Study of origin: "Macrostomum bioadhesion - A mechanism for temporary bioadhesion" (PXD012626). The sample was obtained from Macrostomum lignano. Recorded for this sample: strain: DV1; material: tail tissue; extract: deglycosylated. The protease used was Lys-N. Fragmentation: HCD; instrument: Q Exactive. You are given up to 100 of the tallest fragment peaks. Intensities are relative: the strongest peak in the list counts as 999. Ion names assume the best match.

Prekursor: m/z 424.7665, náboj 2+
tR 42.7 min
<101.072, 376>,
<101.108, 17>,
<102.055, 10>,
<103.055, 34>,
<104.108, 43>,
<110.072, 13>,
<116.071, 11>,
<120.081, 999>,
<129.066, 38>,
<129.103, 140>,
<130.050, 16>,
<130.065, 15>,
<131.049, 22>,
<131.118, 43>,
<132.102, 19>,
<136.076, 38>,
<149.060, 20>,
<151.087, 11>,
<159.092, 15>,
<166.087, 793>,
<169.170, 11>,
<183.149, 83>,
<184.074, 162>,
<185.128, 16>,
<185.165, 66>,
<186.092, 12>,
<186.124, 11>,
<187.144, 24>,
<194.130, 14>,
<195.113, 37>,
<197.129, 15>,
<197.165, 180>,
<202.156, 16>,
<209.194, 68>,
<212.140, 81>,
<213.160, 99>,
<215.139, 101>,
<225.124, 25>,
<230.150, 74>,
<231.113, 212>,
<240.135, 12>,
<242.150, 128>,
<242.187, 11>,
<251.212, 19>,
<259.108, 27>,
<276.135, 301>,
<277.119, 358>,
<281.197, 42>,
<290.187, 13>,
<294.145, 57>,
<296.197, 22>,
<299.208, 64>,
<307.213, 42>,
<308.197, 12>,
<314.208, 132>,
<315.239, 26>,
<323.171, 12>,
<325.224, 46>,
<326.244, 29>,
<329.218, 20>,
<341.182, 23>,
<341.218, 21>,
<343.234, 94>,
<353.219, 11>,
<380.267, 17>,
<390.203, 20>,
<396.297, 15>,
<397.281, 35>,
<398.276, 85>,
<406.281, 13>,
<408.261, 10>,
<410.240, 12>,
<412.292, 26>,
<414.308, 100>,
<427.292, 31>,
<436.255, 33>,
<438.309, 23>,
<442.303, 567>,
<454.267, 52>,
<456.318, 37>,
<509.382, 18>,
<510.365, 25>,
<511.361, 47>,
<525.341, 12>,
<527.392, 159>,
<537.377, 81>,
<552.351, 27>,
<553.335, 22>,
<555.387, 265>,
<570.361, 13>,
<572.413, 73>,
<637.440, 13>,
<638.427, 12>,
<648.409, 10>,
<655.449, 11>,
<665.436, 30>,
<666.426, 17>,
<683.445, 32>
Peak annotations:
166.087 → y1
294.145 → y2
230.150 → b2
343.234 → b3
442.303 → b4
555.387 → b5
683.445 → b6
276.135 → y2-H2O
277.119 → y2-NH3
390.203 → y3-NH3
212.140 → b2-H2O
325.224 → b3-H2O
537.377 → b5-H2O
665.436 → b6-H2O
101.108 → a1
202.156 → a2
315.239 → a3
414.308 → a4
527.392 → a5
655.449 → a6
185.165 → int LV-CO
187.144 → int TL-CO
197.129 → int TL-H2O
213.160 → int LV
215.139 → int TL
242.150 → int IQ
296.197 → int TLV-H2O
314.208 → int TLV
326.244 → int LVI
341.218 → int VIQ
427.292 → int TLVI
101.072 → imm Q
120.081 → imm F
Sequences that fit:
#1 KTLVIQF (0.99)
Modified residues: none; Elemental formula: C41H69N9O10; Calculated monoisotopic mass: 847.5167 Da; Explained intensity: 69%; Bonds covered: 5 of 6; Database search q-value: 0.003; Organism: Macrostomum lignano; Measured neutral mass: 847.518 Da; Termini: one end was not made by the enzyme